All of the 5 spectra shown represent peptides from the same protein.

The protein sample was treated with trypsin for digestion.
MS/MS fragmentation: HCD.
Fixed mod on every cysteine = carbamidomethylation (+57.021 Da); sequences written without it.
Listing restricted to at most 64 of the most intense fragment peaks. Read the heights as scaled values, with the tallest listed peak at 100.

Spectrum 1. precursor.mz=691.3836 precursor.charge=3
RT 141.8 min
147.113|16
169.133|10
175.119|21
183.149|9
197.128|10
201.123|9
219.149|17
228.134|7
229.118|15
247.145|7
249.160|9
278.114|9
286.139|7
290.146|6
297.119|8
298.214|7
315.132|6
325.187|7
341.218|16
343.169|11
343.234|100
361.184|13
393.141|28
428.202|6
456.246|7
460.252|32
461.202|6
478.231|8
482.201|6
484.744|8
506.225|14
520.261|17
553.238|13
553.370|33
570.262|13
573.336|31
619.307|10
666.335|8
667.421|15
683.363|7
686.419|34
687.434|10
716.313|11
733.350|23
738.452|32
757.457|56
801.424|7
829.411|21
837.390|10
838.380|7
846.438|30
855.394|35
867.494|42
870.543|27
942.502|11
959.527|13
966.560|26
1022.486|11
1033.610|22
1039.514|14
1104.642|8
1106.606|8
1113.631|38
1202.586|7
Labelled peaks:
| m/z | ion |
|---|---|
| 147.11 | y1 +K |
| 343.23 | y3 +PV |
| 553.37 | y5 +PI |
| 667.42 | y6 +N |
| 738.45 | y7 +A |
| 867.49 | y8 +E |
| 966.56 | y9 +V |
| 1113.63 | y10 +F |
| 278.11 | b2 +YN |
| 393.14 | b3 +D |
| 506.23 | b4 +L |
| 619.31 | b5 +I |
| 733.35 | b6 +N |
| 846.44 | b7 +L |
| 959.53 | b8 +L |
| 829.41 | b7-NH3 |
| 942.50 | b8-NH3 |
| 478.23 | a4 |
| 169.13 | int PV-CO |
| 197.13 | int PV |
| 201.12 | int DL-CO |
| 219.15 | int FV-CO |
| 228.13 | int IN |
| 229.12 | int DL |
| 247.15 | int FV |
| 297.12 | int EAN-H2O |
| 315.13 | int EAN |
| 325.19 | int NPI |
| 341.22 | int LIN |
| 456.25 | int NDLI |
Proposed peptides:
1. YNDLINLLFVEANPIPVK, 0.99

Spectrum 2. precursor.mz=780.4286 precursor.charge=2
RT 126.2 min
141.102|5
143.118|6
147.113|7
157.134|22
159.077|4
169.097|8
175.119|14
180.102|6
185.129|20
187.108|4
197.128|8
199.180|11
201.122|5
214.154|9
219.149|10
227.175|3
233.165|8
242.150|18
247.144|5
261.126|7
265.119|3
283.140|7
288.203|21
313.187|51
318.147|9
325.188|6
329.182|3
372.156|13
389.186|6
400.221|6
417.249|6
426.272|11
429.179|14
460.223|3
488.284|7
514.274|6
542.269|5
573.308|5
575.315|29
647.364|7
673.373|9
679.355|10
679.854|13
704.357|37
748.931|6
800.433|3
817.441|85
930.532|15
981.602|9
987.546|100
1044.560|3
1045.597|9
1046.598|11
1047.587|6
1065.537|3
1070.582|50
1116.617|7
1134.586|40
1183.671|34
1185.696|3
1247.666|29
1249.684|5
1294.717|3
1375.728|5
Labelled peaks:
| m/z | ion |
|---|---|
| 175.12 | y1 +R |
| 288.20 | y2 +L |
| 417.25 | y3 +E |
| 488.28 | y4 +A |
| 575.32 | y5 +S |
| 704.36 | y6 +E |
| 817.44 | y7 +L |
| 930.53 | y8 +I |
| 987.55 | y9 +G |
| 1134.59 | y10 +M[Oxidation] |
| 1247.67 | y11 +L |
| 1375.73 | y12 +Q |
| 185.13 | b2 +AL |
| 313.19 | b3 +Q |
| 426.27 | b4 +L |
| 573.31 | b5 +M[Oxidation] |
| 400.22 | y3-NH3 |
| 1070.58 | y10-CH4SO |
| 1183.67 | y11-CH4SO |
| 679.36 | y12-H2O^2 |
| 679.85 | y12-NH3^2 |
| 157.13 | a2 |
| 159.08 | int SA |
| 199.18 | int IL-CO |
| 214.15 | int LQ-CO |
| 227.18 | int IL |
| 242.15 | int LQ |
| 261.13 | int LM[Oxidation] |
| 318.15 | int LM[Oxidation]G |
| 389.19 | int QLM[Oxidation] |
Proposed peptides:
1. ALQLM[Oxidation]GILESAELR, 0.99

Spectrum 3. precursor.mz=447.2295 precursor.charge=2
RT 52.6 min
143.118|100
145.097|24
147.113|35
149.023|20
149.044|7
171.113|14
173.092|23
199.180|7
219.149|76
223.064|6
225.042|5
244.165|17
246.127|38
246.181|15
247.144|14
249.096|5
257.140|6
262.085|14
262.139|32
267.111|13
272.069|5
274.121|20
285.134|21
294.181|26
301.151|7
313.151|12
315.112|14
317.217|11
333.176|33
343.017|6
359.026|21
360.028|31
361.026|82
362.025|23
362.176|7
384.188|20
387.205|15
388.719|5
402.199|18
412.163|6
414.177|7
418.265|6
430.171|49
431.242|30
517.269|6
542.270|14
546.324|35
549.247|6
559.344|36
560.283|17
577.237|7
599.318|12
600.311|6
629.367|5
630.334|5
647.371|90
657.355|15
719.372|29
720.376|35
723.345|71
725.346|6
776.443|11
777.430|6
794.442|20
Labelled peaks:
| m/z | ion |
|---|---|
| 147.11 | y1 +K |
| 294.18 | y2 +F |
| 431.24 | y3 +H |
| 560.28 | y4 +E |
| 723.35 | y5 +Y |
| 362.18 | y5^2 |
| 171.11 | b2 +GL |
| 542.27 | y4-H2O |
| 143.12 | a2 |
| 412.16 | int YEH-H2O |
| 414.18 | int EHF |
| 430.17 | int YEH |
| 577.24 | int YEHF |
Proposed peptides:
1. GLYEHFK, 0.95

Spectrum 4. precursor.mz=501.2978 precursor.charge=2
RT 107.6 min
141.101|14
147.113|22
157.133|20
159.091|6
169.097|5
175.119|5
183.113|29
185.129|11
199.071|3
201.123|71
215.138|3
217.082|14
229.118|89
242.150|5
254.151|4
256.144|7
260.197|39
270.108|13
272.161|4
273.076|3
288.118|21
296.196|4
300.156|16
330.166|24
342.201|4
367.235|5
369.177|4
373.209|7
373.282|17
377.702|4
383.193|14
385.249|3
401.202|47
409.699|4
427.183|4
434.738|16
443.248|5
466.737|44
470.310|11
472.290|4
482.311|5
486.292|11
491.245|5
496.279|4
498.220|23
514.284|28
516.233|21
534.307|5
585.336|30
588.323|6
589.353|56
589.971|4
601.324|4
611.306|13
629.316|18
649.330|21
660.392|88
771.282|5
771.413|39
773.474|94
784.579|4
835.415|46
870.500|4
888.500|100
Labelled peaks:
| m/z | ion |
|---|---|
| 147.11 | y1 +K |
| 260.20 | y2 +I |
| 373.28 | y3 +I |
| 589.35 | y5 +SE |
| 660.39 | y6 +A |
| 773.47 | y7 +L |
| 888.50 | y8 +D |
| 229.12 | b2 +ID |
| 342.20 | b3 +L |
| 629.32 | b6 +ASE |
| 870.50 | y8-H2O |
| 611.31 | b6-H2O |
| 201.12 | a2 |
| 157.13 | int LA-CO |
| 185.13 | int LA |
| 199.07 | int SE-H2O |
| 217.08 | int SE |
| 254.15 | int LAS-H2O |
| 270.11 | int ASE-H2O |
| 272.16 | int LAS |
| 288.12 | int ASE |
| 300.16 | int DLA |
| 330.17 | int SEI |
| 401.20 | int LASE |
| 443.25 | int SEII |
Proposed peptides:
1. IDLASEIIK, 0.99

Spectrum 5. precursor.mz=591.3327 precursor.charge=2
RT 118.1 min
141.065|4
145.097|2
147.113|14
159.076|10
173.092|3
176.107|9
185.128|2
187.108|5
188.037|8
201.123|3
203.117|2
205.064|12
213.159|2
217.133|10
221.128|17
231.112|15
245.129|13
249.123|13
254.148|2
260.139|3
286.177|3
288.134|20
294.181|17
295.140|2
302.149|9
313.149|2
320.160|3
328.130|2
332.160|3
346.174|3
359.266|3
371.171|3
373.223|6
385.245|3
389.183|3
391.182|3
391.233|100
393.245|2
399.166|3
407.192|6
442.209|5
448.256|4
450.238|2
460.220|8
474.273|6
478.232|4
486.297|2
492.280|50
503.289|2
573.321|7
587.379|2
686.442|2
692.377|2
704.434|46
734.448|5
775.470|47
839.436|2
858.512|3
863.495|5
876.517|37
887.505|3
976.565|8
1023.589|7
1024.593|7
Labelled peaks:
| m/z | ion |
|---|---|
| 147.11 | y1 +K |
| 294.18 | y2 +F |
| 391.23 | y3 +P |
| 492.28 | y4 +T |
| 704.43 | y6 +LV |
| 775.47 | y7 +A |
| 876.52 | y8 +T |
| 1023.59 | y9 +F |
| 159.08 | b2 +GT |
| 407.19 | b4 +FT |
| 478.23 | b5 +A |
| 373.22 | y3-H2O |
| 474.27 | y4-H2O |
| 858.51 | y8-H2O |
| 503.29 | y9-H2O^2 |
| 141.07 | b2-H2O |
| 288.13 | b3-H2O |
| 389.18 | b4-H2O |
| 460.22 | b5-H2O |
| 145.10 | int TA-CO |
| 173.09 | int TA |
| 185.13 | int AL |
| 201.12 | int VT |
| 213.16 | int LV |
| 217.13 | int PF-CO |
| 221.13 | int TF-CO |
| 231.11 | int TF-H2O |
| 245.13 | int PF |
| 249.12 | int TF |
| 286.18 | int TAL |
| 302.15 | int FTA-H2O |
| 320.16 | int FTA |
| 346.17 | int TPF |
| 385.25 | int TALV |
| 1024.59 | y9 M+1 |
Proposed peptides:
1. GTFTALVTPFK, 0.99

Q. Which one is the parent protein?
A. 4-hydroxy-tetrahydrodipicolinate synthase (dapA, Q6MRM9, Bdellovibrio bacteriovorus).

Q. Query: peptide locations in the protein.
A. GTFTALVTPFK (6-16), GLYEHFK (115-121), IDLASEIIK (168-176), YNDLINLLFVEANPIPVK (237-254), ALQLMGILESAELR (256-269).

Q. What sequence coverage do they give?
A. The coverage comes to 59 of 293 residues, or 20%.